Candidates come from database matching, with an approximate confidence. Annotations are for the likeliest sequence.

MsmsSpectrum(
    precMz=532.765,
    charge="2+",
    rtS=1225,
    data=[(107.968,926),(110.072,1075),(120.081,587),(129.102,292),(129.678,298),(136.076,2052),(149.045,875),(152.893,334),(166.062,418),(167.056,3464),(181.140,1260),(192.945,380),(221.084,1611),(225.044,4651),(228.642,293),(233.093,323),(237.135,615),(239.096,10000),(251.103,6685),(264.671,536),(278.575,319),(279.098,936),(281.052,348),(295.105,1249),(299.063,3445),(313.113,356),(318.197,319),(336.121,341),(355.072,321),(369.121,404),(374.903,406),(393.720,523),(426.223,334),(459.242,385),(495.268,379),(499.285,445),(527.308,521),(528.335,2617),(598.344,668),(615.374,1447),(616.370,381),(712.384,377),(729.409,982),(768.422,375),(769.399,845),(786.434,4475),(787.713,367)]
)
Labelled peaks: 181.140 -> y1 | 318.197 -> y2 | 528.335 -> y4 | 264.671 -> y4²⁺ | 615.374 -> y5 | 729.409 -> y6 | 786.434 -> y7 | 393.720 -> y7²⁺ | 279.098 -> b2 | 336.121 -> b3 | 598.344 -> y5-NH3 | 712.384 -> y6-NH3 | 768.422 -> y7-H2O | 769.399 -> y7-NH3 | 251.103 -> a2 | 110.072 -> Imm-H | 136.076 -> Imm-Y
Match: DYGNSPLHR(+6), 99%
Modified residues: a heavy SILAC label on R9 | Chemical formula: C39[13C]6H67N15O15 | Intensity explained: 42% | Taxon: Homo sapiens | Observed mass: 1063.515 Da

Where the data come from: Sample organism: Homo sapiens. Experimental condition: strain: MKN-74; material: cells; health: stomach cancer; fraction: fraction 7. Cleaved with trypsin. The spectra come from Q Exactive, and fragmentation was by HCD.